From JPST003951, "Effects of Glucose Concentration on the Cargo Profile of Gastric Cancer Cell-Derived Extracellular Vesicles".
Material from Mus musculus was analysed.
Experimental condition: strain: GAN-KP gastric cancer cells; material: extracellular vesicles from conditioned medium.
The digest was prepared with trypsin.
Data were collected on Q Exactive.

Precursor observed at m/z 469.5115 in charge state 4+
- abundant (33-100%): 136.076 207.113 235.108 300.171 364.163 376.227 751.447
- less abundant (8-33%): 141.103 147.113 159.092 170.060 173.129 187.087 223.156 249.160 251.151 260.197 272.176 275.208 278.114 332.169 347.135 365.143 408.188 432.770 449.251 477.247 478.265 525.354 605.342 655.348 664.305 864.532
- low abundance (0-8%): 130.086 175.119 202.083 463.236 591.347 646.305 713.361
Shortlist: {"LWYNSIAYIPEHIKK": "99%"}
Chemical formula: C91H135N21O22
Calculated monoisotopic mass: 1874.0091 Da
Precursor mass error: +4.2 ppm
Matched intensity: 77%
Bond coverage: 8 of 14
Protein: Volume-regulated anion channel subunit LRRC8C (Lrrc8c, Q8R502)
Protein positions: 644-658
Organism: Mus musculus
Neutral mass: 1874.017 Da
Order not shown by the fragments: L1-W2, N4-S5, I6-Y8, P10-E11, H12-I13
Fragment annotation: {"147.113": "y1", "275.208": "y2", "525.354": "y4", "751.447": "y6", "376.227": "y6++", "251.151": "y6+++", "864.532": "y7", "432.770": "y7++", "300.171": "b2", "463.236": "b3", "664.305": "b5", "130.086": "y1-NH3", "646.305": "b5-H2O", "272.176": "a2", "202.083": "int(NS)", "207.113": "int(AY-CO)", "235.108": "int(AY)", "278.114": "int(YN)", "364.163": "int(PEH)", "477.247": "int(IPEH)", "605.342": "int(PEHIK)", "136.076": "imm. Y", "159.092": "imm. W"}